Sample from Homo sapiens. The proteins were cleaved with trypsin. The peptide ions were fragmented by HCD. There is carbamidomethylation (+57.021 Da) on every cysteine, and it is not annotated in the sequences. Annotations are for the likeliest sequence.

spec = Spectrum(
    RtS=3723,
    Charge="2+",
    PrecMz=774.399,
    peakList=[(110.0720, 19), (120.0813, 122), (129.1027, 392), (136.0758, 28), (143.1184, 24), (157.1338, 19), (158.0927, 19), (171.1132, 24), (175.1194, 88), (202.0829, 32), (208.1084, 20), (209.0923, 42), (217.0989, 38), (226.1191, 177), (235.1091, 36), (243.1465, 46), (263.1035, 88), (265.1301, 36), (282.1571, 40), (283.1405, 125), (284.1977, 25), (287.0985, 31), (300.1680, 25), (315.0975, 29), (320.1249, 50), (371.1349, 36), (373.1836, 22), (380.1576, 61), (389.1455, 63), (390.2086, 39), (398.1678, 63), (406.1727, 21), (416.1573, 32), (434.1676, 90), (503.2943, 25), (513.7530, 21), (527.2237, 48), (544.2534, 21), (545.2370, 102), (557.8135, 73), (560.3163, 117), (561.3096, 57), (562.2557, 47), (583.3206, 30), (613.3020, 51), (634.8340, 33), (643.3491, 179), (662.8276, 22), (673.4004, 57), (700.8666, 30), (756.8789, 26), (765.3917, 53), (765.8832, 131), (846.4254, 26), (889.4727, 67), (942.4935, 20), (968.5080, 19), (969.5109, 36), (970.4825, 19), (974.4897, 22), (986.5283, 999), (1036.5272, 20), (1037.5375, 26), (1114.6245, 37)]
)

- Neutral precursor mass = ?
  1546.783 Da, from (m/z − 1.00728) × 2.

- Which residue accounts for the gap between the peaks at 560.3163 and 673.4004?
  The residue mass of leucine or isoleucine (L/I) is 113.0841, which matches the gap of 113.0841.

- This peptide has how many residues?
  14 residues in total.

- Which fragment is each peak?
  175.1194 y1
390.2086 y3
503.2943 y4
560.3163 y5
673.4004 y6
889.4727 y8
986.5283 y9
1114.6245 y10
557.8135 y10 2+
643.3491 y12 2+
700.8666 y13 2+
263.1035 b2
320.1249 b3
434.1676 b4
158.0927 y1-NH3
373.1836 y3-NH3
969.5109 y9-NH3
634.8340 y12-NH3 2+
416.1573 b4-H2O
544.2534 b5-H2O
545.2370 b5-NH3
235.1091 a2
406.1727 a4
765.3917 prec-H2O 2+
765.8832 prec-NH3 2+
143.1184 int LG-CO
171.1132 int LG
243.1465 int NK
284.1977 int LGL
287.0985 int DGN
300.1680 int GNK
120.0813 imm. F

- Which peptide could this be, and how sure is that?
  FDGNKPDTLGLNTR
Match confidence: 0.99

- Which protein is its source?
  UDP-glucuronosyltransferase 2B4 (UGT2B4, P06133), residues 339 to 352; number of other genes with the same peptide: 1.

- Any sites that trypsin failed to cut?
  Zero.

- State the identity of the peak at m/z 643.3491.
  The ion at m/z 643.3491 is y12 2+, corresponding to the last 12 residues (GNKPDTLGLNTR), charge 2+.